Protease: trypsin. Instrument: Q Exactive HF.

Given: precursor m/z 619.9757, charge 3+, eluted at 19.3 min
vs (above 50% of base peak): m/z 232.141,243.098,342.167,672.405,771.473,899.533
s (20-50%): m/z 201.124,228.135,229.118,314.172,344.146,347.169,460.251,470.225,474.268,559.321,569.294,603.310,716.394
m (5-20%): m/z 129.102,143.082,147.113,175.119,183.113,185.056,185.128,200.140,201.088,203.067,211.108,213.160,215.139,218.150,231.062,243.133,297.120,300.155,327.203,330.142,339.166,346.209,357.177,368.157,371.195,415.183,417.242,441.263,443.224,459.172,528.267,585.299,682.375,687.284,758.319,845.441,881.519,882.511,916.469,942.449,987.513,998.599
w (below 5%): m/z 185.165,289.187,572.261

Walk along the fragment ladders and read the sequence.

The neutral mass calculated from the precursor m/z 619.9757 and charge 3+ is 1856.905 Da.

y ions, from the C-terminus, starting at water plus a proton (19.018):
y1 147.113: +128.095 = K
y2 218.150: +71.037 = A
y3 289.187: +71.037 = A
y4 346.209: +57.022 = G
y5 417.242: +71.033 = A
y6 474.268: +57.026 = G
y7 603.310: +129.042 = E
y8 716.394: +113.084 = L/I
y9 845.441: +129.047 = E
y10 916.469: +71.028 = A
y11 987.513: +71.044 = A
Delta (MH+ - last y): 870.40 = an unassigned stretch

b series, N-terminal residue first, counted from a proton (1.007):
b2 231.062: +230.055 = maybe D + D
b3 344.146: +113.084 = L/I
b4 459.172: +115.026 = D
b5 572.261: +113.089 = L/I
b6 687.284: +115.023 = D
b7 758.319: +71.035 = A
b9 942.449: +184.130 = maybe A + L/I; order not shown

b 758.319 plus y 987.513 differs from the neutral mass plus two protons by 113.09 = L/I

What the steps support is [230.055 Da]LDLDALAAELEGAGAAK; they leave the rest open. I and L are not distinguished.

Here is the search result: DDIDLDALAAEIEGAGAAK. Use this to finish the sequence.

230.055: DD, 230.054 by calculation
The whole peptide comes to 1856.900 Da, against 1856.905 measured.

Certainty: 99%
Identified fragments: y1 +K at 147.113; y2 +A at 218.150; y3 +A at 289.187; y4 +G at 346.209; y5 +A at 417.242; y6 +G at 474.268; y7 +E at 603.310; y8 +I at 716.394; y9 +E at 845.441; y10 +A at 916.469; y11 +A at 987.513; b2 +DD at 231.062; b3 +I at 344.146; b4 +D at 459.172; b5 +L at 572.261; b6 +D at 687.284; b7 +A at 758.319; b9 +LA at 942.449; y1-H2O at 129.102; y2-H2O at 200.140; y2-NH3 at 201.124; y7-H2O at 585.299; a2 at 203.067; int(LDA) at 300.155; int(AEI) at 314.172; int(ALAA) at 327.203; int(DALA) at 371.195; int(DLDA) at 415.183